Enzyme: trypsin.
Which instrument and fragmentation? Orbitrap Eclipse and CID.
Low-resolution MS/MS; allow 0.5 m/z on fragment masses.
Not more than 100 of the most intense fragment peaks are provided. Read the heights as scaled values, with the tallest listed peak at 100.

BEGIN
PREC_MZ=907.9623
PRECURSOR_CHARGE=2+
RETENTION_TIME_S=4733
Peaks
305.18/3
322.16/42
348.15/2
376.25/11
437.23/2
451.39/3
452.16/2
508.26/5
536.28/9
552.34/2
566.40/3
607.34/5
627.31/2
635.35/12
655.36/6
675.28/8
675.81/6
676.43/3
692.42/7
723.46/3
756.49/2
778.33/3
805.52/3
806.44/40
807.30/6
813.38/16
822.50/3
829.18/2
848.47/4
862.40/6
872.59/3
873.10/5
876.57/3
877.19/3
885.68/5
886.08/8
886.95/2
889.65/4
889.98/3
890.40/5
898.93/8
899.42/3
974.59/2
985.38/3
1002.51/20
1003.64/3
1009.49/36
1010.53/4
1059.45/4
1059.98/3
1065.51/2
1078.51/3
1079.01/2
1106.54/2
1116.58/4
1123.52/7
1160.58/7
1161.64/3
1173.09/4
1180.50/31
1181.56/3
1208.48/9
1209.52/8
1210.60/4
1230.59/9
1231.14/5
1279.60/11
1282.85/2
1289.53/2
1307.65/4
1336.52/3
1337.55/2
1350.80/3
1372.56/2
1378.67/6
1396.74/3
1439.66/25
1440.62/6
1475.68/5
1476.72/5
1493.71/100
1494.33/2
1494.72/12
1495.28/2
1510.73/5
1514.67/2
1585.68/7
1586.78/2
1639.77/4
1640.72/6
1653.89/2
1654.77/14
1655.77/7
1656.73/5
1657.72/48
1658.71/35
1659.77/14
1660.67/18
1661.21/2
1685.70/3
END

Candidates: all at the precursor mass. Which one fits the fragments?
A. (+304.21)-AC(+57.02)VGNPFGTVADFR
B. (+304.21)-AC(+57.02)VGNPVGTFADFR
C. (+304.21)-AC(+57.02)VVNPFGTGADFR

B: (+304.21)-AC(+57.02)VGNPVGTFADFR. Ion matches (b and y): 19 for A, 23 for B and 15 for C.

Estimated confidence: very high, 99%
Labelled peaks: 305.18 (y2-NH3), 322.16 (y2), 348.15 (a1), 376.25 (b1), 437.23 (y3), 536.28 (b2), 607.34 (a3), 635.35 (b3), 655.36 (y5), 692.42 (b4), 756.49 (y6), 778.33 (a5), 806.44 (b5), 807.30 (b5 13C), 813.38 (y7), 898.93 (precursor-H2O^2+), 1002.51 (b7), 1003.64 (b7 13C), 1009.49 (y9), 1010.53 (y9 13C), 1059.45 (b8), 1106.54 (y10-NH3), 1123.52 (y10), 1160.58 (b9), 1161.64 (b9 13C), 1180.50 (y11), 1181.56 (y11 13C), 1279.60 (y12), 1307.65 (b10), 1378.67 (b11), 1439.66 (y13), 1440.62 (y13 13C), 1475.68 (b12-H2O), 1476.72 (b12-NH3), 1493.71 (b12), 1640.72 (b13)